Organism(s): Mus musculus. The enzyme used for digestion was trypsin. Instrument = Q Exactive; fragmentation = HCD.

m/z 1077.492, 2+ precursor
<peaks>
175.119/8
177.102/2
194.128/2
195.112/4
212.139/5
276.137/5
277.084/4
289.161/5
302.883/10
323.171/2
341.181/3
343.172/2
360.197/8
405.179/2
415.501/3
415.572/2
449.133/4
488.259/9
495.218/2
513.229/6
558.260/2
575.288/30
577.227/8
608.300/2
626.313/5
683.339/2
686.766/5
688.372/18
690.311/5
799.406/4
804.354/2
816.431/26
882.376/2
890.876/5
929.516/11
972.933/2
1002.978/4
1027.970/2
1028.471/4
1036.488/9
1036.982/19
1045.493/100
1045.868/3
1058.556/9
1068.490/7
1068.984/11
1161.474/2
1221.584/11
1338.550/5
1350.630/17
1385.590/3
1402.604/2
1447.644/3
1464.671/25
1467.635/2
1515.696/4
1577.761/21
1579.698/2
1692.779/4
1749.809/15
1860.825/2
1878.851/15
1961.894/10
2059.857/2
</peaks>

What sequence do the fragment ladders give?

The neutral mass calculated from the precursor m/z 1077.492 and charge 2+ is 2152.969 Da.

From the C-terminus, the y series, with water plus one proton (19.018) as its origin:
y1 175.119: +156.101 = R
y2 289.161: +114.042 = N
y3 360.197: +71.036 = A
y4 488.259: +128.062 = Q
y5 575.288: +87.029 = S
y6 688.372: +113.084 = L/I
y7 816.431: +128.059 = Q
y8 929.516: +113.085 = L/I
y9 1058.556: +129.040 = E
y10 1221.584: +163.028 = M(+31.99)
y11 1350.630: +129.046 = E
y12 1464.671: +114.041 = N
y13 1577.761: +113.090 = L/I
y14 1692.779: +115.018 = D
y15 1749.809: +57.030 = G
y16 1878.851: +129.042 = E
Gap between the last y ion and the whole peptide (MH+): 275.13 = maybe F + Q, or K + M(+15.99); order not shown

b ladder as read from the N-terminus, with a proton (1.007) as the base:
b2 276.137: +275.130 = maybe F + Q, or K + M(+15.99); order not shown
b3 405.179: +129.042 = E
b5 577.227: +172.048 = maybe D + G; order not shown
b6 690.311: +113.084 = L/I
b7 804.354: +114.043 = N
b? 1338.550: +534.196 = a gap, not read here
b? 1579.698: +241.148 = maybe L/I + Q; order not shown

Partial sequence: [gap 275.130]EGDLNEM[Dioxidation]ELQLSQANR. Mass does not tell L from I, so L stands for either.

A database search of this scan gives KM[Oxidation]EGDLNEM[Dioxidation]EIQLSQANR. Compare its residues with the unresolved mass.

KM[Oxidation] weighs 275.130, for the gap of 275.130.
The whole peptide comes to 2152.973 Da, against 2152.969 measured.

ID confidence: high, 90%
What each peak is:
m/z 1045.493: precursor-CH4SO++
m/z 575.288: y5+
m/z 816.431: y7+
m/z 1464.671: y12+
m/z 1577.761: y13+
m/z 688.372: y6+
m/z 1350.630: y11+
m/z 1878.851: y16+
m/z 1749.809: y15+
m/z 1221.584: y10+
m/z 929.516: y8+
m/z 1068.984: precursor-NH3++
m/z 1961.894: y17-CH4SO+
m/z 488.259: y4+
m/z 1058.556: y9+
m/z 175.119: y1+
m/z 360.197: y3+
m/z 577.227: b5+
m/z 1068.490: precursor-H2O++
m/z 513.229: b5-CH4SO+
m/z 212.139: b2-CH4SO+
m/z 1338.550: b11+
m/z 690.311: b6+
m/z 276.137: b2+
m/z 626.313: b6-CH4SO+
m/z 289.161: y2+
m/z 1515.696: b13-CH4SO+
m/z 799.406: y7-NH3+
m/z 449.133: int. M[Oxidation]EGD
m/z 277.084: int. M[Oxidation]E
m/z 1692.779: y14+
m/z 341.181: b3-CH4SO+
m/z 1447.644: y12-NH3+
m/z 1860.825: y16-H2O+
m/z 1402.604: b12-CH4SO+
m/z 1161.474: b10-CH4SO+
m/z 1579.698: b13+
m/z 558.260: y5-NH3+
m/z 343.172: y3-NH3+
m/z 405.179: b3+
m/z 804.354: b7+